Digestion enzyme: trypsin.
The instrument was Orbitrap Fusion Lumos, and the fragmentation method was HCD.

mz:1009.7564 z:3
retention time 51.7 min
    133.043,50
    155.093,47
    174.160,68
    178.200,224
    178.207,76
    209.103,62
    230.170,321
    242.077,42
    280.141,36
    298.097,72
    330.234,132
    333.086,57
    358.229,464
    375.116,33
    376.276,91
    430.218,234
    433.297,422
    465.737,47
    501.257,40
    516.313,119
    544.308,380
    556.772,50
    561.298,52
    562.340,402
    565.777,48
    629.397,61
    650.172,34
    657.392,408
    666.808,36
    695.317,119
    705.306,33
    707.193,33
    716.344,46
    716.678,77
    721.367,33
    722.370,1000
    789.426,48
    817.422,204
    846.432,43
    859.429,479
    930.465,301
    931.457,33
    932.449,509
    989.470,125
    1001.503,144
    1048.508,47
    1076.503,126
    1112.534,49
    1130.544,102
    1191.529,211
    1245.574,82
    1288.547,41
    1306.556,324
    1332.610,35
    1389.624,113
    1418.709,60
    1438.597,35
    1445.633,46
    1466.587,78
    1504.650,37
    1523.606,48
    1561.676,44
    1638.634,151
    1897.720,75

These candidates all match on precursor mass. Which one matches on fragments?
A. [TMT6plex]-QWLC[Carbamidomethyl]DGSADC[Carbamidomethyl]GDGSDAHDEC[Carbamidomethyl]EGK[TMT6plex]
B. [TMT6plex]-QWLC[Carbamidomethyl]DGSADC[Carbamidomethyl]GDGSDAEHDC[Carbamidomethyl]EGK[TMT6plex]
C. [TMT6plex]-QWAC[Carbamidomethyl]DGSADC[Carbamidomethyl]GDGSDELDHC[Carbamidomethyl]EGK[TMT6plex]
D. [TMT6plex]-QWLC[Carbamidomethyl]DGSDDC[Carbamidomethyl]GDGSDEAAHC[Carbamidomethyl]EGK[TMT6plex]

Chosen: D ([TMT6plex]-QWLC[Carbamidomethyl]DGSDDC[Carbamidomethyl]GDGSDEAAHC[Carbamidomethyl]EGK[TMT6plex]). b and y ions with a match: 11 for A, 11 for B, 8 for C and 32 for D.

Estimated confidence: very strong, 99%
Fragment ions:
- 722.37: y4
- 932.45: b5
- 859.43: y5
- 358.23: b1
- 433.30: y2
- 657.39: b3
- 562.34: y3
- 544.31: b2
- 1306.56: b9
- 230.17: tag ion
- 930.47: y6
- 430.22: y5^2
- 1191.53: b8
- 817.42: b4
- 1638.63: b12
- 1001.50: y7
- 330.23: a1
- 1076.50: b7
- 989.47: b6
- 695.32: y11^2
- 516.31: a2
- 1389.62: y11
- 1130.54: y8
- 376.28: y1
- 1245.57: y9
- 1466.59: b10
- 1897.72: b15
- 298.10: internal HC[Carbamidomethyl]
- 209.10: internal AH
- 629.40: a3
- 333.09: internal C[Carbamidomethyl]DG
- 133.04: imm. C(cam)
- 556.77: y8-H2O^2
- 1112.53: y8-H2O
- 789.43: a4
- 565.78: y8^2
- 1523.61: b11
- 1048.51: a7
- 465.74: y6^2
- 1561.68: y13
- 1288.55: b9-H2O
- 501.26: y7^2
- 1504.65: y12
- 280.14: internal AAH
- 666.81: y10^2
- 1438.60: a10
- 1332.61: y10
- 375.12: internal DGSD